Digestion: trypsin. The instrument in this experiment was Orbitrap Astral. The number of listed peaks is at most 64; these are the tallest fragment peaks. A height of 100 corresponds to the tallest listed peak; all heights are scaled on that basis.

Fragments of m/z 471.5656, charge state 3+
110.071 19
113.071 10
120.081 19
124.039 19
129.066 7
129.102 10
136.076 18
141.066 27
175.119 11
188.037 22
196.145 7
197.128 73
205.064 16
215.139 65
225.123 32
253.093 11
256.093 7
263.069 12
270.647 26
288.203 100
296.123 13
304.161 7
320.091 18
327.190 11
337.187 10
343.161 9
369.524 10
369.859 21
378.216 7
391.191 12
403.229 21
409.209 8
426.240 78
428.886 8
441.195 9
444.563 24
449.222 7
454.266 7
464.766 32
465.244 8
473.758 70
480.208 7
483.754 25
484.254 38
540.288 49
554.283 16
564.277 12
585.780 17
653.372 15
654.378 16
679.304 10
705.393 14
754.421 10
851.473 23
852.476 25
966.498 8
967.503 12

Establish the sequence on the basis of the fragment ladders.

Neutral precursor mass: 1411.675 Da, from m/z 471.5656 at charge 3+.

y ladder (C-terminus first), start = water + proton (19.018):
y1 175.119: +156.101 = R
y2 288.203: +113.084 = L/I
y3 403.229: +115.026 = D
y4 540.288: +137.059 = H
y5 653.372: +113.084 = L/I
y6 754.421: +101.049 = T
y7 851.473: +97.052 = P
y8 966.498: +115.025 = D
MH+ minus the last y ion: 446.18 = a gap of unknown composition

Reading, N- to C-terminus: {446.18}DPTLHDLR (unresolved stretches are given as masses). I and L are not distinguished.

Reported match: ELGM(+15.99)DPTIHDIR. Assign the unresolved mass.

ELGM(+15.99) weighs 446.184, for the gap of 446.18.
The whole peptide comes to 1411.677 Da, against 1411.675 measured.

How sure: 0.99
Peak labels: imm. H = 110.071, y1 = 175.119, internal GM(+15.99) = 205.064, a2 = 215.139, b2-H2O = 225.123, internal HD = 253.093, internal M(+15.99)D = 263.069, y4++ = 270.647, y2 = 288.203, internal GM(+15.99)D = 320.091, y5++ = 327.190, y3 = 403.229, y7++ = 426.240, y8++ = 483.754, y4 = 540.288, internal PTIHD = 564.277, y10++ = 585.780, y5 = 653.372, y6 = 754.421, y7 = 851.473, y7 M+1 = 852.476, y8 = 966.498